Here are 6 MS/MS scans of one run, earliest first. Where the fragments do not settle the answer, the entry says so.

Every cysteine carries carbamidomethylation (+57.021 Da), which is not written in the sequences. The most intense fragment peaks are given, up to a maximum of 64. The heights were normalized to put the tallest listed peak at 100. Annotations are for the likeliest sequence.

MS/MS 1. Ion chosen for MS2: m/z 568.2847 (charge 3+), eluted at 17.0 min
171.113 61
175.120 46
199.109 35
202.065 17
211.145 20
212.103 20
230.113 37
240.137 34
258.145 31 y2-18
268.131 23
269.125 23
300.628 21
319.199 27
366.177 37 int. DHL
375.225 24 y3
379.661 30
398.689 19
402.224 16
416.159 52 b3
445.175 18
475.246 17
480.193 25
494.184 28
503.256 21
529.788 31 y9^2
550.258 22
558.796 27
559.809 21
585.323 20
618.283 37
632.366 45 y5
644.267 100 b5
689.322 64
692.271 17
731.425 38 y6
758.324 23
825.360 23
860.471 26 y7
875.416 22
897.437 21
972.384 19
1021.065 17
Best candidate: YDHLDPTEVEKVEK isolated at M+1 (prob. 90%)
Modified residues: none
Theoretical neutral mass: 1700.8257 Da
Intensity explained: 31%

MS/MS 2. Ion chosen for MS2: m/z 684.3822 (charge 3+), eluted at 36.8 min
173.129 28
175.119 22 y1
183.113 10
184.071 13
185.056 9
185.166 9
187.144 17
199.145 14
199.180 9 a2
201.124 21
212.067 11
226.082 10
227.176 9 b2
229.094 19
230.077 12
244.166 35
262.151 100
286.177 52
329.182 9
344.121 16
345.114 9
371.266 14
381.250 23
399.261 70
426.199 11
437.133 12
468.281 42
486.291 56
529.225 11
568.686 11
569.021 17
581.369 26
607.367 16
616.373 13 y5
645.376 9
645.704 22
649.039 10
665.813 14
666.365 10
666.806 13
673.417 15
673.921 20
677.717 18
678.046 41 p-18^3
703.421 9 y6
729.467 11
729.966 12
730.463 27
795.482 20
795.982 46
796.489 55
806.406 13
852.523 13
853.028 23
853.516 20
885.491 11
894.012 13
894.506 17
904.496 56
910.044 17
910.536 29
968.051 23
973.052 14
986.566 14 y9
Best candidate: ILVTPPQEDAPSVSITNIR isolated at M+1 (prob. 50%); other (prob. 50%)

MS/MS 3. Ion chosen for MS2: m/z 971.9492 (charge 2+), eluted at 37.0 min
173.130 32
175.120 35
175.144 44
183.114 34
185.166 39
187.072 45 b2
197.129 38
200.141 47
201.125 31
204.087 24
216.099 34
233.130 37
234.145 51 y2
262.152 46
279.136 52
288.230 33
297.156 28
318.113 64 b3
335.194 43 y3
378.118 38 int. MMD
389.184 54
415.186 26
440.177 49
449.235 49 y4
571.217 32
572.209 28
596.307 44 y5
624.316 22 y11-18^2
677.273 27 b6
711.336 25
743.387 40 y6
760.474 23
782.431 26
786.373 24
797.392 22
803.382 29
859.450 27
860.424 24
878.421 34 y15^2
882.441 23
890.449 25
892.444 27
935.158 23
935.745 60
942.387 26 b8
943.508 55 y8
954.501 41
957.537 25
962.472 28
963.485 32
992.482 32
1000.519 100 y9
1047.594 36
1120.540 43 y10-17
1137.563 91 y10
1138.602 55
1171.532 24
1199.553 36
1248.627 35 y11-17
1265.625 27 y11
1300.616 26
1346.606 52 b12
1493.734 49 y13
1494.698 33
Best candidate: GEMMDLQHGSLFFNTSK isolated at M+1 (prob. 99%)
Modified residues: none
Theoretical neutral mass: 1940.8761 Da
Intensity explained: 39%

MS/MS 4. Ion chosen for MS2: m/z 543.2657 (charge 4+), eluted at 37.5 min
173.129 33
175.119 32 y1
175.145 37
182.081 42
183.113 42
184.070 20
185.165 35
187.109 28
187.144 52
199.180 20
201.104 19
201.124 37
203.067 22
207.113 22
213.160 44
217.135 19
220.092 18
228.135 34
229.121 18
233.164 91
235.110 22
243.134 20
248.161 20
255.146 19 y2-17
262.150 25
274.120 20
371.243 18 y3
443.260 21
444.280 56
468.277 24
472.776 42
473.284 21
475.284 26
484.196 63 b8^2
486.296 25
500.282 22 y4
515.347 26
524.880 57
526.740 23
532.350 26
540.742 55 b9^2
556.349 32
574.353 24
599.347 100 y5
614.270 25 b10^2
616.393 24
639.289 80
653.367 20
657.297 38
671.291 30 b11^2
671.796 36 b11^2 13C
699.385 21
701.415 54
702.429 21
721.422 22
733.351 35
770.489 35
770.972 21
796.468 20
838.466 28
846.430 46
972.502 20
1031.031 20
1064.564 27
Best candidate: ARN(+0.98)DEHENLFNMVVEVPR (prob. 45%); ARNDEHEN(+0.98)LFNMVVEVPR (prob. 40%); other (prob. 15%)

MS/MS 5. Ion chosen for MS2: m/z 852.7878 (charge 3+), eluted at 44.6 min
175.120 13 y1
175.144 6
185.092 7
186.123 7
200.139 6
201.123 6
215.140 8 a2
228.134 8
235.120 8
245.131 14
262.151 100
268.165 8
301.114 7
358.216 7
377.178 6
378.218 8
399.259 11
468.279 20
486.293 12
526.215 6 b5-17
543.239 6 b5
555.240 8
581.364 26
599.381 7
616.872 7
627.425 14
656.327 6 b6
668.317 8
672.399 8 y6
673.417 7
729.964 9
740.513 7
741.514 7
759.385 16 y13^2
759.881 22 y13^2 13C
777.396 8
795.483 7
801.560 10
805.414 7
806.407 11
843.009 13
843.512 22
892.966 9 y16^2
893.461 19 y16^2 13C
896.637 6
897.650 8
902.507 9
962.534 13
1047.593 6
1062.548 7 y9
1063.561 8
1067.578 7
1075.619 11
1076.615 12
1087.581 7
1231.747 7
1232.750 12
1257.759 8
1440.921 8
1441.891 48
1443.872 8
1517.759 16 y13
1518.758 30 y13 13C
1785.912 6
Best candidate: IEDANLIPAVPDDKFQDLVDAVR isolated at M+3 (prob. 85%); other (prob. 15%)
Modified residues: none
Theoretical neutral mass: 2552.3122 Da
Intensity explained: 22%

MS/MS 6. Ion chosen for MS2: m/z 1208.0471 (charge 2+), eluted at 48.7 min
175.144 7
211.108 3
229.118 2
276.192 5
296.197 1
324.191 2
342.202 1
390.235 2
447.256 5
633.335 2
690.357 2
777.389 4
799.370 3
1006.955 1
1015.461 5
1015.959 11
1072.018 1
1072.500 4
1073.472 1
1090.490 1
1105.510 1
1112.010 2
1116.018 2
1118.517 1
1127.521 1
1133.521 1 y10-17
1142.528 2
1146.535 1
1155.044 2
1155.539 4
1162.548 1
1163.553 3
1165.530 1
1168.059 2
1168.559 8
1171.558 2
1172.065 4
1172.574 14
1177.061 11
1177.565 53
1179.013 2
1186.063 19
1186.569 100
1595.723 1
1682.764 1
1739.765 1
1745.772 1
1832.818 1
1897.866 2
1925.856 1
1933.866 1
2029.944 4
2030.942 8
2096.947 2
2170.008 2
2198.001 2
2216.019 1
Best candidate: TLYEMSHVSDTSVVLSM(+15.99)DNNR isolated at M+1 (prob. 30%); TLYEMSHVSDTSVVLSM(+15.99)DNN(+0.98)R (prob. 10%); TLYEMSHVSDTSVVLSM(+15.99)DN(+0.98)NR (prob. 10%); TLYEM(+15.99)SHVSDTSVVLSMDNNR isolated at M+1 (prob. 5%); other (prob. 45%)

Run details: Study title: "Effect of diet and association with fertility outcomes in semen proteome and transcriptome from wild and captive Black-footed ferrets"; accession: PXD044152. Taxon: Mustela nigripes. Experimental condition: material: semen (pooled by diet group); method: C18 nanoLC 60 min, Orbitrap Exploris 480, data-dependent acquisition. Digest: trypsin.